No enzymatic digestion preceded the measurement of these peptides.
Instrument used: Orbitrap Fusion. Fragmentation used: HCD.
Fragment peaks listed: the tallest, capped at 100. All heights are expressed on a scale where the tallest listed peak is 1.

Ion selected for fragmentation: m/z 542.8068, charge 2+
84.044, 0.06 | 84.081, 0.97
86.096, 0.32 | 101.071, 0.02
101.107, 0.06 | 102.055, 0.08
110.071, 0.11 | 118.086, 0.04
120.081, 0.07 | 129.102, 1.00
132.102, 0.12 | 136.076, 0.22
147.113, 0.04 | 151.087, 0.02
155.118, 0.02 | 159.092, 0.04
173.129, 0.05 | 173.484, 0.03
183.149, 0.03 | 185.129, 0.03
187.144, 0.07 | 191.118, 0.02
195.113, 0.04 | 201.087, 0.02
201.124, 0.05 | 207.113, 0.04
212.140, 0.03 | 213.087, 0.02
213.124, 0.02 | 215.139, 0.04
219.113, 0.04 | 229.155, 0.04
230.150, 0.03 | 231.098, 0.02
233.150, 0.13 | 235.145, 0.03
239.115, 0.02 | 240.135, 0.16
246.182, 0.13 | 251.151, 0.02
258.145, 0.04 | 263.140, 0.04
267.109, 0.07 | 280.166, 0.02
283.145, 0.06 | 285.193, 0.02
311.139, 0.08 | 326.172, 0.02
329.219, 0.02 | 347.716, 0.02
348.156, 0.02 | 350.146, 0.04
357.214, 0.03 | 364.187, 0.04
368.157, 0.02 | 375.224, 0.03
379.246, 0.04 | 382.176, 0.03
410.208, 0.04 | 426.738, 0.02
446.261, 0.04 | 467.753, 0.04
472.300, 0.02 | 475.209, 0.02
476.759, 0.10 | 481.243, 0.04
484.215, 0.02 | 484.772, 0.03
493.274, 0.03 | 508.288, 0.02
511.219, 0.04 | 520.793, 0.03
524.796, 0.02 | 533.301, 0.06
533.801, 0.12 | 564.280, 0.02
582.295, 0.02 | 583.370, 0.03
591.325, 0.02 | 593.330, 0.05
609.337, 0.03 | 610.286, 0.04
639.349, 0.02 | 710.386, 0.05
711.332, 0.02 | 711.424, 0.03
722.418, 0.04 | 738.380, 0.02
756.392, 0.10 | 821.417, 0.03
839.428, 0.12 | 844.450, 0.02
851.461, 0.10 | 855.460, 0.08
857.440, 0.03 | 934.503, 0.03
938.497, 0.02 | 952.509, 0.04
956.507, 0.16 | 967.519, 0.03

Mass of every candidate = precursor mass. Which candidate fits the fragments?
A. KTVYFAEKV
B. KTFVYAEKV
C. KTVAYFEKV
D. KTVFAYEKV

Option A, KTVYFAEKV. b and y ions matched: 14 for A, 11 for B, 11 for C and 11 for D.

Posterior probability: 0.99
Fragment ions: y(1) +V at 118.086 | y(2) +K at 246.182 | y(3) +E at 375.224 | y(4) +A at 446.261 | y(5) +F at 593.330 | y(6) +Y at 756.392 | y(7) +V at 855.460 | y(8) +T at 956.507 | b(2) +KT at 230.150 | b(3) +V at 329.219 | b(5) +YF at 639.349 | b(6) +A at 710.386 | b(7) +E at 839.428 | b(8) +K at 967.519 | y(2)-17 at 229.155 | y(3)-18 at 357.214 | y(6)-18 at 738.380 | y(8)-18 at 938.497 | b(2)-18 at 212.140 | b(2)-17 at 213.124 | b(7)-18 at 821.417 | a(1) at 101.107 | p-18(2+) at 533.801 | int(FAE) at 348.156 | int(TVY) at 364.187 | int(YFA) at 382.176 | int(VYF) at 410.208 | int(VYFA) at 481.243 | int(YFAE) at 511.219 | Imm-E-18 at 84.044 | Imm-K-17 at 84.081 | Imm-E at 102.055 | Imm-F at 120.081 | Imm-Y at 136.076